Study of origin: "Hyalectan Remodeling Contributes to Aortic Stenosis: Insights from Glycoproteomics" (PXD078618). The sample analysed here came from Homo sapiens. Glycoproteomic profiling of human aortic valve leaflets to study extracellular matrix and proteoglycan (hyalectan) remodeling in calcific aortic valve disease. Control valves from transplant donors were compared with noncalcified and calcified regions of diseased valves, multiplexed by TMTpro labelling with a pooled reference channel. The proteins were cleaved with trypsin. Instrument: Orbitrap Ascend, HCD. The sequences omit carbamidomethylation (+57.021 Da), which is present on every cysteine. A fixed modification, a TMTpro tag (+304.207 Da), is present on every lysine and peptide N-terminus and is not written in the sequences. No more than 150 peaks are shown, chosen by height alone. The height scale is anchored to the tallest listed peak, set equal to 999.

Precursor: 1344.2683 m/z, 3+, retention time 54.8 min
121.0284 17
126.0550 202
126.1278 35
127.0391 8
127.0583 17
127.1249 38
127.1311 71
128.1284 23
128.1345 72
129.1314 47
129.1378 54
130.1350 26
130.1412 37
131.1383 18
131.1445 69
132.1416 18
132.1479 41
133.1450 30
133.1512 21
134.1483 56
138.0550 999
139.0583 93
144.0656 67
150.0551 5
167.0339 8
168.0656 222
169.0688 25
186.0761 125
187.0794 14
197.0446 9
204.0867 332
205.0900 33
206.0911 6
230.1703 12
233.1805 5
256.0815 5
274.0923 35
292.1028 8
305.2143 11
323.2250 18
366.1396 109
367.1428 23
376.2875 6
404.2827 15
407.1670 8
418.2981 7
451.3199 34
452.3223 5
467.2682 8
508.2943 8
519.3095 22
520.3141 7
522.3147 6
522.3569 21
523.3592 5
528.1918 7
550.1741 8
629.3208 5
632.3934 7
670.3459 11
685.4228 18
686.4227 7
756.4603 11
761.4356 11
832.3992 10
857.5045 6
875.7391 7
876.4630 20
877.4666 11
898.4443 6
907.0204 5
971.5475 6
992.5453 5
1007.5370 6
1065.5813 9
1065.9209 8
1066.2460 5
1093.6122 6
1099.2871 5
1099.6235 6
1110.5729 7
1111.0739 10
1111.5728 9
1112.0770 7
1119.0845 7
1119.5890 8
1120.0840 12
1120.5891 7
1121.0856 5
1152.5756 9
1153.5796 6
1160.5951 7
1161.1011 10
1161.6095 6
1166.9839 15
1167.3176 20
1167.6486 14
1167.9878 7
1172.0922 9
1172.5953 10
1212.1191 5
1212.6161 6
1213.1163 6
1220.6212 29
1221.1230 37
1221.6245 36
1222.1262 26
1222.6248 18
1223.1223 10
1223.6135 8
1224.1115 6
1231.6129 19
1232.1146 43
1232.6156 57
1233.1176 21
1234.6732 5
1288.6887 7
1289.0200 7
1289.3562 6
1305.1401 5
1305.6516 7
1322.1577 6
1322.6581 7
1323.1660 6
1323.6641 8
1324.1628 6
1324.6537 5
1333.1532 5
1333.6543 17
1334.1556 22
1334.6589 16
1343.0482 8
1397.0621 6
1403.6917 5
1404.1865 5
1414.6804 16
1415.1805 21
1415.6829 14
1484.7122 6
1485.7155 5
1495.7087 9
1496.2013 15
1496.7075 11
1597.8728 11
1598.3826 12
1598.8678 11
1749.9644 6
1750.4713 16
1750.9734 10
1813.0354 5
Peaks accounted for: none made
Sequence: unassigned